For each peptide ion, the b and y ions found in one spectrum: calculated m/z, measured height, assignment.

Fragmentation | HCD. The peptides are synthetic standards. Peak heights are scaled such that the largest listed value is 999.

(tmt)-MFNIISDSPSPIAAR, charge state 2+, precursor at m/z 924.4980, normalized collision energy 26
175.119 120 y(1)+
246.156 30 y(2)+
317.193 40 y(3)+
361.211 220 b(1)+
508.279 120 b(2)+
527.330 40 y(5)+
614.362 10 y(6)+
622.322 150 b(3)+
711.415 90 y(7)+
735.406 250 b(4)+
798.447 999 y(8)+
848.490 230 b(5)+
913.474 60 y(9)+
935.522 60 b(6)+
1000.506 210 y(10)+
1050.549 699 b(7)+
1113.590 210 y(11)+
1137.581 90 b(8)+
1226.674 40 y(12)+
1321.666 40 b(10)+
1340.717 70 y(13)+
1487.785 110 y(14)+
1531.803 20 b(12)+

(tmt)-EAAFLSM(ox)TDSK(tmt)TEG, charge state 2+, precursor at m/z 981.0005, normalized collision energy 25
359.213 320 b(1)+
430.250 240 b(2)+
501.287 420 b(3)+
648.355 529 b(4)+
663.387 80 y(4)+
730.861 50 y(11)++
750.419 969 y(5)+
761.440 669 b(5)+
828.439 480 b(11)++
848.472 220 b(6)+
865.446 150 y(6)+
878.963 330 b(12)++
943.484 999 b(13)++
966.494 200 y(7)+
995.507 110 b(7)+
1113.530 70 y(8)+
1200.562 410 y(9)+
1211.582 480 b(9)+
1313.646 200 y(10)+
1460.714 160 y(11)+
1531.751 110 y(12)+
1602.788 120 y(13)+

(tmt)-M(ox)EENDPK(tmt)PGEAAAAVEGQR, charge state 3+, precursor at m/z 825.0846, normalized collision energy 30
175.119 20 y(1)+
360.199 50 y(3)+
659.347 10 y(6)+
659.839 80 b(7)++
756.920 10 y(13)++
805.447 999 y(14)++
864.361 300 b(5)+
872.458 30 y(9)+
919.982 10 y(16)++
943.472 10 b(14)++
984.503 10 y(17)++
993.006 10 b(15)++
1049.024 20 y(18)++
1057.527 20 b(16)++
1058.522 10 y(11)+
1155.575 140 y(12)+

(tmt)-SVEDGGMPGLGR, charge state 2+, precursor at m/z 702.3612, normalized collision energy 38
175.119 589 y(1)+
232.140 110 y(2)+
317.202 390 b(1)+
416.271 150 b(2)+
499.299 320 y(5)+
545.313 140 b(3)+
630.339 100 y(6)+
660.340 490 b(4)+
687.361 50 y(7)+
717.362 50 b(5)+
744.382 999 y(8)+
774.383 400 b(6)+
859.409 200 y(9)+
905.424 480 b(7)+
988.452 150 y(10)+
1059.498 80 b(9)+
1087.520 80 y(11)+
1229.603 100 b(11)+

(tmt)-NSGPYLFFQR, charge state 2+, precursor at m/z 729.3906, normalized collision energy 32
175.119 749 y(1)+
303.178 110 y(2)+
344.213 579 b(1)+
431.245 609 b(2)+
450.246 140 y(3)+
488.267 390 b(3)+
585.319 50 b(4)+
597.314 180 y(4)+
710.398 120 y(5)+
748.383 799 b(5)+
861.467 999 b(6)+
873.462 50 y(6)+
970.515 290 y(7)+
1008.535 749 b(7)+
1027.536 410 y(8)+
1114.568 500 y(9)+
1155.604 270 b(8)+
1283.662 290 b(9)+

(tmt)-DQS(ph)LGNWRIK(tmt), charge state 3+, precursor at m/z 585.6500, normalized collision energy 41
323.234 50 y(3)++
345.197 599 b(1)+
376.276 999 y(1)+
416.274 90 y(4)++
473.256 170 b(2)+
489.360 719 y(2)+
501.806 90 y(6)++
558.348 110 y(7)++
1002.605 20 y(6)+

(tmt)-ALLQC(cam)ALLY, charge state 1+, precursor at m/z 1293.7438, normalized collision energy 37
301.207 659 b(1)+
414.291 999 b(2)+
527.375 759 b(3)+
655.434 649 b(4)+
815.465 769 b(5)+
886.502 629 b(6)+
999.586 240 b(7)+
1112.670 30 b(8)+

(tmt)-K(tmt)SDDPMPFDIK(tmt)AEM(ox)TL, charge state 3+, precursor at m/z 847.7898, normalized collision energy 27
233.150 10 y(2)+
380.185 20 y(3)+
395.247 130 b(3)++
452.761 999 b(4)++
501.287 20 b(5)++
566.807 240 b(6)++
615.334 20 b(7)++
688.868 20 b(8)++
705.381 90 y(10)++
746.381 120 b(9)++
802.923 30 b(10)++
819.428 100 y(12)++
904.514 40 b(4)+
937.523 20 y(6)+
981.552 40 b(11)++
1017.071 20 b(12)++
1050.607 30 y(7)+
1081.592 20 b(13)++
1132.607 60 b(6)+
1165.634 20 y(8)+
1409.755 50 y(10)+
1637.848 50 y(12)+

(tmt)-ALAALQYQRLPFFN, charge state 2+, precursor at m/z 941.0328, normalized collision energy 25
280.129 100 y(2)+
301.207 220 b(1)+
414.291 240 b(2)+
485.328 330 b(3)+
524.250 509 y(4)+
556.366 280 b(4)+
622.869 110 b(9)++
637.334 120 y(5)+
669.450 300 b(5)+
679.411 579 b(10)++
793.436 110 y(6)+
797.508 240 b(6)+
801.472 310 b(12)++
875.006 999 b(13)++
921.494 160 y(7)+
960.572 180 b(7)+
1084.557 170 y(8)+
1088.630 130 b(8)+
1212.616 200 y(9)+
1325.700 130 y(10)+
1357.815 340 b(10)+
1396.737 140 y(11)+
1467.774 130 y(12)+
1580.858 80 y(13)+

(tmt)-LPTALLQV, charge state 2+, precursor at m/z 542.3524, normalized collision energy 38
118.086 40 y(1)+
246.145 100 y(2)+
343.254 400 b(1)+
440.307 10 b(2)+
541.355 100 b(3)+
612.392 989 b(4)+
725.476 999 b(5)+
838.560 180 b(6)+

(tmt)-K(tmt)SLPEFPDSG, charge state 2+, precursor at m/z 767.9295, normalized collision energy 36
375.151 50 y(4)+
507.323 999 b(5)++
522.219 519 y(5)+
587.428 390 b(1)+
651.262 10 y(6)+
674.460 609 b(2)+
748.315 110 y(7)+
787.544 559 b(3)+
861.399 20 y(8)+
884.597 60 b(4)+
1013.640 490 b(5)+

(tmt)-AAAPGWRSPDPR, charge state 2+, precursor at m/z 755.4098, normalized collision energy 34
175.119 380 y(1)+
272.172 999 y(2)+
301.207 80 b(1)+
372.244 110 b(2)+
443.282 180 b(3)+
597.356 30 b(5)+
619.828 40 b(10)++
783.435 30 b(6)+
939.536 30 b(7)+
1026.568 10 b(8)+
1238.648 290 b(10)+